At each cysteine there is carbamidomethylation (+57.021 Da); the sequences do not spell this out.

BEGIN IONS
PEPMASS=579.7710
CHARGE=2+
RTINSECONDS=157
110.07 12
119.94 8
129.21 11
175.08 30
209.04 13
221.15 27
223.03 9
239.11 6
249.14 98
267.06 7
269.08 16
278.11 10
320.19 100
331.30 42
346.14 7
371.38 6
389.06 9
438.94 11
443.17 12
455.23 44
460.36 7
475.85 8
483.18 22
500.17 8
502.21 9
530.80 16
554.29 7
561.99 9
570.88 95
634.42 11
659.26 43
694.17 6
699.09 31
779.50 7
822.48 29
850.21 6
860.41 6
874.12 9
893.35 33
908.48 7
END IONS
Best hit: [-17.0265]-QHAYSEERR
Conf.: 90%
Alternative assignments: none found
Modified residues: cyclisation to pyroglutamate on the N-terminus; Formula: C48H71N17O17; Calculated monoisotopic mass: 1157.5214 Da; Backbone bonds with an ion: 6 of 8; Order taken from the database: Q1-H2, S5-E6
Ion assignments:
320.19 b3
249.14 b2
570.88 p-H2O(2+)
331.30 y2
175.08 y1
822.48 y6-NH3
221.15 a2
483.18 b4
443.17 y3-NH3
110.07 immonium H
460.36 y3

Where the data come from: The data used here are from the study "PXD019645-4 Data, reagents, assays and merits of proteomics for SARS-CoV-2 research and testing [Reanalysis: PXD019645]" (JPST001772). The digesting enzyme was trypsin. Instrument | Orbitrap Fusion Lumos. Fragments were measured at unit resolution, so match them within 0.5 m/z.